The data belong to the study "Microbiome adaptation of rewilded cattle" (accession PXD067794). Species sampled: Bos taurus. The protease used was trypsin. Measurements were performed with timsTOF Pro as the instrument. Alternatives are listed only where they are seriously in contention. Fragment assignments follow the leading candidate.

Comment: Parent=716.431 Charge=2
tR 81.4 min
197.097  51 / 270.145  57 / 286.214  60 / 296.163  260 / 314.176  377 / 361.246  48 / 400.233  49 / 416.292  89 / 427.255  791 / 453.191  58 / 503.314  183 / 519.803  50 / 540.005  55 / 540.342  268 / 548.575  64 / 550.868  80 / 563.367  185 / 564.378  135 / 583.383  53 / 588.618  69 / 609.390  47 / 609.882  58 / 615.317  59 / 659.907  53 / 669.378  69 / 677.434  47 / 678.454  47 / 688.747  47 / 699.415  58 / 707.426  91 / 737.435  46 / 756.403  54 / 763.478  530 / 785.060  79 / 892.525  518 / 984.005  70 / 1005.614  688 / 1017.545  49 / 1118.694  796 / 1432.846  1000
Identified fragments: y3 +LKR 416.292 | y4 +F 563.367 | y6 +SI 763.478 | y7 +E 892.525 | y8 +L 1005.614 | y8 2+ 503.314 | y9 +I 1118.694 | y10 2+ +V 609.390 | y11 2+ +T 659.907 | b3 +[Acetyl]-ATV 314.176 | b4 +I 427.255 | b5 +L 540.342 | b6 +E 669.378 | b7 +S 756.403 | b3-H2O 296.163 | prec-H2O 2+ 707.426
Peptide matches:
- [Acetyl]-ATVILESIFLKR [99%]
Elemental formula: C67H114N16O18
Intensity explained: 68%
Cleavages seen: 9 of 11
Source protein: Tyrosine-protein kinase (BTK, Q3ZC95)
Location: 2-13
Species: Bos taurus
Measured neutral mass: 1430.847 Da
Order not shown by the fragments: L10-R12